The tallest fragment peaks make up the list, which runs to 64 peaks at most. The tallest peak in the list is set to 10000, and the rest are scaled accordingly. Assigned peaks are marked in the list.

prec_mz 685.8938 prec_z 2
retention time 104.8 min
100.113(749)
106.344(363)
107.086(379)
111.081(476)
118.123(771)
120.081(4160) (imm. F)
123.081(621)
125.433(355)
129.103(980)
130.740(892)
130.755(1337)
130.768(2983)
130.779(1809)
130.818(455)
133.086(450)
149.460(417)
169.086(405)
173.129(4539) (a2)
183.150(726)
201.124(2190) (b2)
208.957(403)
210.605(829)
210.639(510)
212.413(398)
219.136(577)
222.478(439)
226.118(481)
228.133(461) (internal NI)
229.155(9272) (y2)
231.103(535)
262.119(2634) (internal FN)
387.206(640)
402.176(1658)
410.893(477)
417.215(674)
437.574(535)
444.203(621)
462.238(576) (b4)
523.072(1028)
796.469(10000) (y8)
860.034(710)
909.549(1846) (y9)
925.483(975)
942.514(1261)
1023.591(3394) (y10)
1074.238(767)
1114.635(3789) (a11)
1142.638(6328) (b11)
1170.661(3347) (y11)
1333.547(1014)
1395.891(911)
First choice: SIFNIGSRGPLPL
Probability: 90%
Other possibilities: none found
Precursor mass error: +0.9 ppm
Intensity explained: 64%
Backbone bonds with an ion: 5 of 12
Source protein: Matrin-3 (MATR3, P43243)
Organism: Homo sapiens
Residues the ladder does not order: S1-I2, G6-L11, P12-L13

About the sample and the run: Sampled organism(s): Homo sapiens. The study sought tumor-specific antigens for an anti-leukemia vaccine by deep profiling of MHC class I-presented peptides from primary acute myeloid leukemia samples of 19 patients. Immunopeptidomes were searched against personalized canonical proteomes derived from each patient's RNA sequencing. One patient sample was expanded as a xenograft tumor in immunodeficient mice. The sample: material: leukemic blasts; clinical group: acute myeloid leukemia; extract: MHC class I peptides. Keep in mind that nobody digested this sample with a protease before measuring it. The mass spectrometer was Q Exactive HF.